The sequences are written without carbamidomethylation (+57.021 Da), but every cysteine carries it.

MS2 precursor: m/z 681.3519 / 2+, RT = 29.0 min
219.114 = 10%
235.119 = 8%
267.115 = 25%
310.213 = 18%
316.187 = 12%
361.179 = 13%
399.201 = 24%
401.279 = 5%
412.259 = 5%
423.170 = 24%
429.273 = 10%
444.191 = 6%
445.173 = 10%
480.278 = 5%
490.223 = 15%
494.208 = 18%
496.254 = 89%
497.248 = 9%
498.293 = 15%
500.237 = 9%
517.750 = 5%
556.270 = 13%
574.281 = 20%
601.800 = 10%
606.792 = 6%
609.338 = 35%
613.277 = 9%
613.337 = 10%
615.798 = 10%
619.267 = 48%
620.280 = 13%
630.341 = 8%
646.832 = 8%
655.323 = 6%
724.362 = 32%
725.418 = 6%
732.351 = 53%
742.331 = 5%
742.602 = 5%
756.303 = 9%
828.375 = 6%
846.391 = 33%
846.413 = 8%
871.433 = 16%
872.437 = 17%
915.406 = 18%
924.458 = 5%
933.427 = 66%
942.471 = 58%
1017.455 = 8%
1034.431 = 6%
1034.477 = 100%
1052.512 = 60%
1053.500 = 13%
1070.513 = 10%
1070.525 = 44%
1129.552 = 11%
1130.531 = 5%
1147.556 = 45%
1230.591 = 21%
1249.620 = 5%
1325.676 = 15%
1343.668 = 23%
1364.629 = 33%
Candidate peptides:
#1 LTLTSNLEEEGR (99%)
Modifications: none
Formula: C56H96N16O23
Mass error: +4.3 ppm
Explained intensity: 43%
Bonds covered: 8 of 11
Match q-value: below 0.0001
Residues whose order the peaks leave open: L1-T2, E10-R12
What each peak is:
219.114 = 10% [?]
235.119 = 8% [?]
267.115 = 25% [?]
310.213 = 18% [b3-H2O]
316.187 = 12% [internal-TLT]
361.179 = 13% [y3]
399.201 = 24% [?]
401.279 = 5% [?]
412.259 = 5% [?]
423.170 = 24% [?]
429.273 = 10% [b4]
444.191 = 6% [?]
445.173 = 10% [?]
480.278 = 5% [?]
490.223 = 15% [y4]
494.208 = 18% [?]
496.254 = 89% [?]
497.248 = 9% [?]
498.293 = 15% [b5-H2O]
500.237 = 9% [?]
517.750 = 5% [?]
556.270 = 13% [?]
574.281 = 20% [y10²⁺]
601.800 = 10% [?]
606.792 = 6% [?]
609.338 = 35% [?]
613.277 = 9% [?]
613.337 = 10% [?]
615.798 = 10% [y11-H2O²⁺]
619.267 = 48% [y5]
620.280 = 13% [?]
630.341 = 8% [b6]
646.832 = 8% [?]
655.323 = 6% [?]
724.362 = 32% [?]
725.418 = 6% [b7-H2O]
732.351 = 53% [y6]
742.331 = 5% [?]
742.602 = 5% [?]
756.303 = 9% [?]
828.375 = 6% [y7-H2O]
846.391 = 33% [y7]
846.413 = 8% [?]
871.433 = 16% [?]
872.437 = 17% [?]
915.406 = 18% [y8-H2O]
924.458 = 5% [?]
933.427 = 66% [y8]
942.471 = 58% [?]
1017.455 = 8% [y9-NH3]
1034.431 = 6% [?]
1034.477 = 100% [y9]
1052.512 = 60% [?]
1053.500 = 13% [?]
1070.513 = 10% [?]
1070.525 = 44% [?]
1129.552 = 11% [y10-H2O]
1130.531 = 5% [y10-NH3]
1147.556 = 45% [y10]
1230.591 = 21% [y11-H2O]
1249.620 = 5% [?]
1325.676 = 15% [?]
1343.668 = 23% [?]
1364.629 = 33% [?]

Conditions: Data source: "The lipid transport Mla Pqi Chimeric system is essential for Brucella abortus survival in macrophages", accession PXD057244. The sample is from Brucella abortus. The sample: material: cell lysate; extract: Strep-tag affinity pull-down of MpcA (MagStrep XT beads). Digested with trypsin. These spectra were measured on timsTOF Pro.